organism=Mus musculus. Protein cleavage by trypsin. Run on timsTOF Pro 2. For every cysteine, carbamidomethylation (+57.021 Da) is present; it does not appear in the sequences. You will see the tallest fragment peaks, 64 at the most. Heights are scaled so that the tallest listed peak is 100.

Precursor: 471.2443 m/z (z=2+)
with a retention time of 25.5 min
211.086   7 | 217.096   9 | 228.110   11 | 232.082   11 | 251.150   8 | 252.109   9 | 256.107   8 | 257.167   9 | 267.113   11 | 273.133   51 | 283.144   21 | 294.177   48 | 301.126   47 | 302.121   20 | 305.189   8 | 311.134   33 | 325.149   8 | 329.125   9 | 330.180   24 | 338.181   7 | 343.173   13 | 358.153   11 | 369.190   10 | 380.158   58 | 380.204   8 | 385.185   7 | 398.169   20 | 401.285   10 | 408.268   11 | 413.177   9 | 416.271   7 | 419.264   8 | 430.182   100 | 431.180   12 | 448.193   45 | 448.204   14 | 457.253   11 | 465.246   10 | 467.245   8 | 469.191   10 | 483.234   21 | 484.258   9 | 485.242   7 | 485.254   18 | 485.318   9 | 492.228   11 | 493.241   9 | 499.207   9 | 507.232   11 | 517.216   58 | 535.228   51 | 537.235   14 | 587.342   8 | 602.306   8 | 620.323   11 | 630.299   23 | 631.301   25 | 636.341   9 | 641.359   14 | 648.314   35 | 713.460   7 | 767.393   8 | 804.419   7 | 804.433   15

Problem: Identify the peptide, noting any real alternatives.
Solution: HYFSLFK 0.98

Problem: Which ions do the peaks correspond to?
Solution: y(2) at 294.18, y(5) at 641.36, y(6) at 804.43, b(2) at 301.13, b(3) at 448.19, b(4) at 535.23, b(5) at 648.31, b(3)-H2O at 430.18, b(4)-H2O at 517.22, b(5)-H2O at 630.30, a(2) at 273.13, a(4) at 507.23, YF internal at 311.13, YFS-H2O internal at 380.16, YFS internal at 398.17